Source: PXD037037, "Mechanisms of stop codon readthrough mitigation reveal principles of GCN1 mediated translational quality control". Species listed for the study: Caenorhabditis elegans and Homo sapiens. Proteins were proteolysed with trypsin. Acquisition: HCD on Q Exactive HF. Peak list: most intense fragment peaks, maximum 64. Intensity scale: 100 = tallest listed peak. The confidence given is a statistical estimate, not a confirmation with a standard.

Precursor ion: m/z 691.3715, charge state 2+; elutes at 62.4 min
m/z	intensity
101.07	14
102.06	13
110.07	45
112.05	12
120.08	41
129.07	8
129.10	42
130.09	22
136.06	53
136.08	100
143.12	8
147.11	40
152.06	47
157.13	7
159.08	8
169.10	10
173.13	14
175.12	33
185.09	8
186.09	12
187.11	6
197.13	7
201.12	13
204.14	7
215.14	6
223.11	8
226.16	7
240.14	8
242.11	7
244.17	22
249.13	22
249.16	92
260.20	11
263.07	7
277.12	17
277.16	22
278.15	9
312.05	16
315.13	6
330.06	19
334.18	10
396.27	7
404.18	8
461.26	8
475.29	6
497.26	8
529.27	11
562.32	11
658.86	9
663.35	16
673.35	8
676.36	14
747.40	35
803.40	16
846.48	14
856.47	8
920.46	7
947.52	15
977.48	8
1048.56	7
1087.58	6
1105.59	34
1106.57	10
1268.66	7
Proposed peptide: IYGTTVANSSQLK, 0.99
Monoisotopic mass: 1380.7249 Da
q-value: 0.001
Protein's organism: Caenorhabditis elegans
Precursor neutral mass: 1380.728 Da
Cleavage: one end was not made by the enzyme
Order not shown by the fragments: S10-Q11
Peak identities: 147.11 -> y1, 260.20 -> y2, 475.29 -> y4, 562.32 -> y5, 676.36 -> y6, 747.40 -> y7, 846.48 -> y8, 947.52 -> y9, 1048.56 -> y10, 1105.59 -> y11, 1268.66 -> y12, 277.16 -> b2, 334.18 -> b3, 129.10 -> y1-H2O, 130.09 -> y1-NH3, 1087.58 -> y11-H2O, 803.40 -> b8-NH3, 249.16 -> a2, 159.08 -> GT internal, 173.13 -> TV-CO internal, 186.09 -> AN internal, 201.12 -> TV internal, 101.07 -> imm. Q, 136.08 -> imm. Y